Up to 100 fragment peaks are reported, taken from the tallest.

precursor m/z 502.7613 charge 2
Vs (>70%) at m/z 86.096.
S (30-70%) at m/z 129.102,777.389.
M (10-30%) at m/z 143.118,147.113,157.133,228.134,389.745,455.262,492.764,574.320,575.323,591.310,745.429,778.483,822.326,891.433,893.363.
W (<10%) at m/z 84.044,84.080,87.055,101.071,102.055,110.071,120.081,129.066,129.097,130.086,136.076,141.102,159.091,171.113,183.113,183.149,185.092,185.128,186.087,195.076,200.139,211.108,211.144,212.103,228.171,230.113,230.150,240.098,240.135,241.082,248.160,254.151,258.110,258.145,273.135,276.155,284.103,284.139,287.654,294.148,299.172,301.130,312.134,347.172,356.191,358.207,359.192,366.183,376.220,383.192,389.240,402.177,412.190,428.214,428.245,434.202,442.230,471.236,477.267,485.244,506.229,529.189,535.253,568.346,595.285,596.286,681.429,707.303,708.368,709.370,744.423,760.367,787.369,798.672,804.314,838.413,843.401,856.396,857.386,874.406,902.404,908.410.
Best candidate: INWNTQTK [confident]
Chemical formula: C44H69N13O14
Explained intensity: 46%
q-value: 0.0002
Neutral mass: 1003.508 Da
Assigned peaks: imm(Q-NH3) 84.044; imm(K-NH3) 84.080; imm(L/I) 86.096; imm(N) 87.055; imm(Q) 101.071; y(1)-H2O 129.102; y(1)-NH3 130.086; y(1) 147.113; imm(W) 159.091; a(2) 200.139; b(2)-NH3 211.108; b(2) 228.134; y(2)-H2O 230.150; y(2) 248.160; y(3)-H2O 358.207; y(3)-NH3 359.192; y(3) 376.220; int(WNT) 402.177; y(4) 477.267; y(5) 591.310; y(6)-NH3 760.367; y(6) 777.389; y(7)-NH3 874.406; y(7) 891.433
Further peaks fit a co-eluting peptide: QEGIANIEK, 2+, precursor 501.27. Ions: b(2) 258.110; y(2) 276.155; y(3) 389.240; b(4) 428.214; y(5) 574.320; y(7) 744.423

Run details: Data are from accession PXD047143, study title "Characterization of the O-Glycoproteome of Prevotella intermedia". The sample is from Prevotella intermedia ATCC 25611 = DSM 20706. Experimental condition: strain: ATCC 25611. Digestion protease: trypsin. Data were collected on Orbitrap Fusion Lumos.